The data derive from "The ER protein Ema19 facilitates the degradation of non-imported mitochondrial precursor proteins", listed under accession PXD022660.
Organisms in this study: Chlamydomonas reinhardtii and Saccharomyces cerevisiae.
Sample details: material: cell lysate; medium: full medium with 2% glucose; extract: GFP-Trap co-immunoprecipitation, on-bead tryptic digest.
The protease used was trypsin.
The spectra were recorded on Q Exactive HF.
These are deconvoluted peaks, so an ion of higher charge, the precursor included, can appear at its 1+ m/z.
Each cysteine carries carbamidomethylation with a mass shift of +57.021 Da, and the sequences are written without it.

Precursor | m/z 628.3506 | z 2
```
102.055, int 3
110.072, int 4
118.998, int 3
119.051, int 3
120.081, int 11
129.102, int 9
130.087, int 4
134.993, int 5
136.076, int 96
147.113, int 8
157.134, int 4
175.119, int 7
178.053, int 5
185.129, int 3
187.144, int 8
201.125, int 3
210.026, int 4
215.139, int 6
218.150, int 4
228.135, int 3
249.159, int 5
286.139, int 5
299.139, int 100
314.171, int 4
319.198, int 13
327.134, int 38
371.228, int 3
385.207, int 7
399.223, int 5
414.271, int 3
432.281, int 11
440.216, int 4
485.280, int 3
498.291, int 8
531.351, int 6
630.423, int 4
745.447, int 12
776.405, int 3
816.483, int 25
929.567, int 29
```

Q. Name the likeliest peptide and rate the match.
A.
1. YYLADVVLTAK, confident, 99%

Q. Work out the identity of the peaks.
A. 129.102 = y1-H2O; 130.087 = y1-NH3; 136.076 = Y immonium; 147.113 = y1; 157.134 = int LA-CO; 185.129 = int LA; 187.144 = int LT-CO; 201.125 = y2-NH3; 215.139 = int LT; 218.150 = y2; 286.139 = int ADV; 299.139 = a2; 314.171 = int DVV; 319.198 = y3; 327.134 = b2; 385.207 = int ADVV; 399.223 = int LADV; 414.271 = y4-H2O; 432.281 = y4; 440.216 = b3; 531.351 = y5; 630.423 = y6; 745.447 = y7; 816.483 = y8; 929.567 = y9

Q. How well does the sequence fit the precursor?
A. That is an error of +0.5 ppm, since the calculated m/z is 628.3503.

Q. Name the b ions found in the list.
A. b2 and b3.